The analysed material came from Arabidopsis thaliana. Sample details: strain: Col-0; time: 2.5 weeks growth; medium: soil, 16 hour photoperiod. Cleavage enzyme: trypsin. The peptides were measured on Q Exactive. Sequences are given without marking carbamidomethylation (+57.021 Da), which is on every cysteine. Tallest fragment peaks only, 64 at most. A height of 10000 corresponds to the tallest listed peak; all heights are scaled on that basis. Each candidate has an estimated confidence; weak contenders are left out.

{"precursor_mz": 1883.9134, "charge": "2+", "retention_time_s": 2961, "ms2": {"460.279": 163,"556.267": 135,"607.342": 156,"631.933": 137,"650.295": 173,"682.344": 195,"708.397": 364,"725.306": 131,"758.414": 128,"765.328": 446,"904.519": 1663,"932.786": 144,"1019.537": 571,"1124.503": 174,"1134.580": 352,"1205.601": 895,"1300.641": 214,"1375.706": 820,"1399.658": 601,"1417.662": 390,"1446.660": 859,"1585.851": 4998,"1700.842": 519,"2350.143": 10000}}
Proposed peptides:
  INGLDGVGEGNDLYPGGQYFDPLGLADDPVTFAELK (90%)
PTMs: none | Calculated monoisotopic mass: 3765.8050 Da | Explained intensity: 90% | Protein match: Chlorophyll a-b binding protein 3, chloroplastic (LHCB3, Q9S7M0) | Residues: 175-210 | Species: Arabidopsis thaliana | Measured neutral mass: 3765.812 Da | Order not fixed by the main ion series: I1-Y14, P15-F20, P22-L23, G24-L25, P29-V30, A33-K36
Ions assigned: {"y4": 460.28, "y5": 607.34, "PGGQYF internal": 650.30, "y6": 708.40, "y8": 904.52, "y9": 1019.54, "b12-NH3": 1124.50, "y10": 1134.58, "y11": 1205.60, "y13": 1375.71, "b14-H2O": 1399.66, "b14": 1417.66, "y15": 1585.85, "y16": 1700.84, "y22": 2350.14}